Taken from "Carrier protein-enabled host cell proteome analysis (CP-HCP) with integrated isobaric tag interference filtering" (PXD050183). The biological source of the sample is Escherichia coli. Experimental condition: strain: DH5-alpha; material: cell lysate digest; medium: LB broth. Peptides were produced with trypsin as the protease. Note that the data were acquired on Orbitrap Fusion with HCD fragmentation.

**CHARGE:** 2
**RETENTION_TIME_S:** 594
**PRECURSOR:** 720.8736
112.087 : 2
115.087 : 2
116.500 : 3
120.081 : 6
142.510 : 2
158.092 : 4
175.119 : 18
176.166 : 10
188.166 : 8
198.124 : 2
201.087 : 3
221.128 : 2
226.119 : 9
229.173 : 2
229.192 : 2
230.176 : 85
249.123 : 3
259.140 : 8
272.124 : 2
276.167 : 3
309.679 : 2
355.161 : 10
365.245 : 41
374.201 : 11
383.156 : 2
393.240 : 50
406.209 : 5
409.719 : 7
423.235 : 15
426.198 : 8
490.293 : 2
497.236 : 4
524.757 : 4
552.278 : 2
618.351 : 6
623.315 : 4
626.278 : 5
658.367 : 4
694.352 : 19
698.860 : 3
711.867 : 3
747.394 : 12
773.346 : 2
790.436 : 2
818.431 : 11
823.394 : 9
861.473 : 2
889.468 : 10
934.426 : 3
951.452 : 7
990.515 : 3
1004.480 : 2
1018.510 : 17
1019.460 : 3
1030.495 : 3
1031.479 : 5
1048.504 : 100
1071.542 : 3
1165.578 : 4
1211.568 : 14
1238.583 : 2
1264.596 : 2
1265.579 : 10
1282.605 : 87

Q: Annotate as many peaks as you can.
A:
112.09,imm R-NH3
120.08,imm F
158.09,y1-NH3
175.12,y1
198.12,int PQ-CO
201.09,int EA
221.13,int FT-CO
226.12,int PQ
249.12,int FT
259.14,y2-NH3
272.12,int EAA
276.17,y2
355.16,int PQE
406.21,y3-NH3
423.24,y3
426.20,int PQEA
490.29,b2
497.24,int PQEAA
524.76,y9(2+)
552.28,y4
618.35,b3
623.32,y5
626.28,int PQEAAE
694.35,y6
711.87,p-H2O(2+)
747.39,b4
818.43,b5
823.39,y7
861.47,a6
889.47,b6
934.43,y8-NH3
951.45,y8
990.52,a7
1018.51,b7
1030.50,y9-H2O
1031.48,y9-NH3
1048.50,y9
1165.58,b8

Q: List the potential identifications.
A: (+229.16)-YPQEAAEFTR (99%)